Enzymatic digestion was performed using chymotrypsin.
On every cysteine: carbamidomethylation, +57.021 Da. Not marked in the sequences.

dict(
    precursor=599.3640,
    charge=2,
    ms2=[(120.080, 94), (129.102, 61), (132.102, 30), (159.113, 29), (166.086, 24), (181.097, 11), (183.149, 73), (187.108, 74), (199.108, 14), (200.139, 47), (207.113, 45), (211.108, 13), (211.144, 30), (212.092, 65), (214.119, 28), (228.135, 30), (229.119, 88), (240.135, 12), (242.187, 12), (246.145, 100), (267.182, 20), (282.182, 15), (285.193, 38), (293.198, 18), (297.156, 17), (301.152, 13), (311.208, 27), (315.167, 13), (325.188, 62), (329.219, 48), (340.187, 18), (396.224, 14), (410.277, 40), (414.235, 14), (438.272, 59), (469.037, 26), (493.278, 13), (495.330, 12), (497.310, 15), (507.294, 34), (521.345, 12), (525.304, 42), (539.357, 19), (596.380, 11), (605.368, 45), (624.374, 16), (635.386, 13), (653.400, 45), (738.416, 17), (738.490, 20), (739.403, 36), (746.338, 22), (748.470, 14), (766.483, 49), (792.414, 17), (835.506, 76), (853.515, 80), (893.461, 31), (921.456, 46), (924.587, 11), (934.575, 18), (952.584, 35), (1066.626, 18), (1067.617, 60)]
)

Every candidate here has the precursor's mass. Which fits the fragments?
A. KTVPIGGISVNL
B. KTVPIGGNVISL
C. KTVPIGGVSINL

Choice A, KTVPIGGISVNL. b and y ions matched to peaks: 10 for A, 6 for B and 8 for C.

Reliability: very high
Identified fragments: 132.10 [y1], 228.14 [y2-H2O], 229.12 [y2-NH3], 246.15 [y2], 301.15 [int. SVN], 311.21 [b3-H2O], 315.17 [int. GGIS], 325.19 [int. PIGG], 329.22 [b3], 414.24 [y4-H2O], 438.27 [int. PIGGI], 521.35 [b5-H2O], 525.30 [b11-NH3^2+], 539.36 [b5], 596.38 [b6], 635.39 [b7-H2O], 653.40 [b7], 738.49 [a8], 748.47 [b8-H2O], 766.48 [b8], 835.51 [b9-H2O], 853.52 [b9], 924.59 [a10], 934.58 [b10-H2O], 952.58 [b10], 1066.63 [b11]